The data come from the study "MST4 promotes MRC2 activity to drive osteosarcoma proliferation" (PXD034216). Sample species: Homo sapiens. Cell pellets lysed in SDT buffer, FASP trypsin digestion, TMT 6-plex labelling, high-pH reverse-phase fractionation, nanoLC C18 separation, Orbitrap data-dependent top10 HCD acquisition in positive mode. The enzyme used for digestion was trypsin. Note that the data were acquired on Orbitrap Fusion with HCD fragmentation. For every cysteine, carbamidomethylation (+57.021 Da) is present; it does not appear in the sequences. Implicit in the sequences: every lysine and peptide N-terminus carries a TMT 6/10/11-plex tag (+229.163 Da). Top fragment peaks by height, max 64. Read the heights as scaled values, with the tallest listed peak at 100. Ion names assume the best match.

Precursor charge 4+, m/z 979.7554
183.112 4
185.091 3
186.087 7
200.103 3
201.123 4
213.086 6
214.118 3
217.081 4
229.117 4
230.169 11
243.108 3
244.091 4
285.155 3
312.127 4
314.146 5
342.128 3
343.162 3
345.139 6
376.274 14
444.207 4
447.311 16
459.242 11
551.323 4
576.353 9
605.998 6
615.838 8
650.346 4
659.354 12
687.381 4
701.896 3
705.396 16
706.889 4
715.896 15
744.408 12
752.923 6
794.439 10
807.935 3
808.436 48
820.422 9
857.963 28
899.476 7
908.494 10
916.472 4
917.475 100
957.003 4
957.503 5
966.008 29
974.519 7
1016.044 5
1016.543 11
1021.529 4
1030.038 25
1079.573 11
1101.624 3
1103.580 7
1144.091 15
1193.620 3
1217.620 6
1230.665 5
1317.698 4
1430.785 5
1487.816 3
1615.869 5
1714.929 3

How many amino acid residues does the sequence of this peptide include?
29 residues in total.

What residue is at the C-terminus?
K, that is, lysine.

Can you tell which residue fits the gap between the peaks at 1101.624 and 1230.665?
With a residue mass of 129.043, glutamate (E) matches the gap of 129.041.

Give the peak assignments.
y1 +K (376.274) | y2 +A (447.311) | y3 +E (576.353) | y4 +E (705.396) | y5 +D (820.422) | y6 +P (917.475) | y6^2 (459.242) | y7 +V (1016.543) | y8 +S (1103.580) | y9 +N (1217.620) | b5 (1101.624) | b5^2 (551.323) | b6 +E (1230.665) | b6^2 (615.838) | b7 +S (1317.698) | b7^2 (659.354) | b8 +L (1430.785) | b8^2 (715.896) | b9 +G (1487.816) | b9^2 (744.408) | b10 +Q (1615.869) | b10^2 (808.436) | b11 +V (1714.929) | b11^2 (857.963) | b12^2 +T (908.494) | b13^2 +D (966.008) | b14^2 +Q (1030.038) | b15^2 +V (1079.573) | b16^2 +E (1144.091) | b17^2 +V (1193.620) | y4-H2O (687.381) | b7-H2O^2 (650.346) | b8-H2O^2 (706.889) | b13-H2O^2 (957.003) | b14-NH3^2 (1021.529) | internal-SL-H2O (183.112) | internal-PD-CO (185.091) | internal-GQ (186.087) | internal-AQ (200.103) | internal-SL (201.123) | internal-PD (213.086) | internal-VN (214.118) | internal-ES (217.081) | internal-VE (229.117) | internal-QN (243.108) | internal-DQ (244.091) | internal-GQV (285.155) | internal-NAQ (314.146) | internal-PDE (342.128) | internal-DQV (343.162) | internal-TDQ (345.139) | internal-QVTD (444.207) | cleaved tag (230.169) | b13-H2O^2+i (957.503)

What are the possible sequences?
QKQEEESLGQVTDQVEVNAQNSVPDEEAK
Confidence: 99%

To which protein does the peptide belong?
Caldesmon (CALD1, Q05682), residues 52 to 80.

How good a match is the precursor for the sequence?
Error -0.7 ppm vs. calculated m/z 979.7561.